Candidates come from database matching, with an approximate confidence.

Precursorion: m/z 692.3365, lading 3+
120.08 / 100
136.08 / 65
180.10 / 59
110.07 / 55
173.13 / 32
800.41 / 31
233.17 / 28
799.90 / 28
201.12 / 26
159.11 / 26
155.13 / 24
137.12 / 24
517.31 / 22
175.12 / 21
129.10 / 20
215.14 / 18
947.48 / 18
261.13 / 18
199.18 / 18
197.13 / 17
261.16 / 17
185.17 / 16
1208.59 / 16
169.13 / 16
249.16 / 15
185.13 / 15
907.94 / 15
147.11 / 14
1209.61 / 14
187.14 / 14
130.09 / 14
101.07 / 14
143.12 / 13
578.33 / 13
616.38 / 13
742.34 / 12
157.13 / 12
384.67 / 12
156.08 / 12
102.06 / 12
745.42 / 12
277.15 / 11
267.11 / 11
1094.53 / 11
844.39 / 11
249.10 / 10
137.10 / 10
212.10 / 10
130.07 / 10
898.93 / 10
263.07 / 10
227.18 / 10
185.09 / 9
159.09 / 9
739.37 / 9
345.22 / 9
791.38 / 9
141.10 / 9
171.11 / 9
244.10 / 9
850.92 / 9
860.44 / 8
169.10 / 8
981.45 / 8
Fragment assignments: y1 +R = 175.12, y3 +GL = 345.22, y5 +TA = 517.31, y6 +V = 616.38, y7 +E = 745.42, y8 +D = 860.44, y9 +S = 947.48, y11 +NF = 1208.59, y15^2+ = 799.90, y17^2+ +DT = 907.94, b2 +IM[+15.9949] = 261.13, b7^2+ = 384.67, b9 +VN = 981.45, y15-NH3^2+ = 791.38, y17-H2O^2+ = 898.93, b2-CH4SO = 197.13, immonium E = 102.06, immonium H = 110.07, immonium F = 120.08, y15^2+ isotope = 800.41
Assignment: IM[+15.9949]DTPGHVNFSDEVTAGLR (0.99)
Mods: oxidation on M2
Chemical formula: C88H139N25O31S
Monoisotopic mass: 2073.9790 Da
Intensity explained: 37%
Backbone bonds with an ion: 12 of 18
Source protein: 116 kDa U5 small nuclear ribonucleoprotein component (EFTUD2, Q15029)

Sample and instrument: The biological material was derived from Homo sapiens. Sample details: material: formalin-fixed paraffin-embedded tumor tissue; clinical group: diffuse large B-cell lymphoma; mixed: patient tumor and super-SILAC cell line standard; extract: tryptic peptides, strong anion exchange fractionation. MS/MS fragmentation: HCD.